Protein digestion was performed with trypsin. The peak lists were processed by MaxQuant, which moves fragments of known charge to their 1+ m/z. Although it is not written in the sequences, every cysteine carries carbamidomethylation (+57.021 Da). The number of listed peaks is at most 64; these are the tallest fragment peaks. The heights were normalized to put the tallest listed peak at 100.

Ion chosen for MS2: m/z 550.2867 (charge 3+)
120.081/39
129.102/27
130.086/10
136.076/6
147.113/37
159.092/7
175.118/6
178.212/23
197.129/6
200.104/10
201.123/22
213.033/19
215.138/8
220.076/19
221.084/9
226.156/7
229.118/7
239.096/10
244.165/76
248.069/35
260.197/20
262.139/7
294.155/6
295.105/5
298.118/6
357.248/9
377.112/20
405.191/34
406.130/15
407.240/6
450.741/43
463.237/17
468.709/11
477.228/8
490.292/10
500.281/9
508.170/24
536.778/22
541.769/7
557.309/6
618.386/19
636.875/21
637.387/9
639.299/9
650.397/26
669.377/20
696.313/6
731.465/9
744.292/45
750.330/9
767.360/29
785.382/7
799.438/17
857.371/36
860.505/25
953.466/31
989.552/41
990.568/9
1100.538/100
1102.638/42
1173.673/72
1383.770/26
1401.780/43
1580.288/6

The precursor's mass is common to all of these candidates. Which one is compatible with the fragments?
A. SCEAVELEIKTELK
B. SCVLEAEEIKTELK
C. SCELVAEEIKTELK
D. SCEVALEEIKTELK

The answer is D. The matched b and y ions number 11 for A, 9 for B, 11 for C and 13 for D.

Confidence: 99%
Peak assignments: 1173.673 (y10), 1401.780 (y12), 1102.638 (y9), 989.552 (y8), 147.113 (y1), 248.069 (b2), 129.102 (y1-H2O), 1383.770 (y12-H2O), 860.505 (y7), 636.875 (y11++), 260.197 (y2), 377.112 (b3), 618.386 (y5), 220.076 (a2), 130.086 (y1-NH3), 490.292 (y4), 731.465 (y6)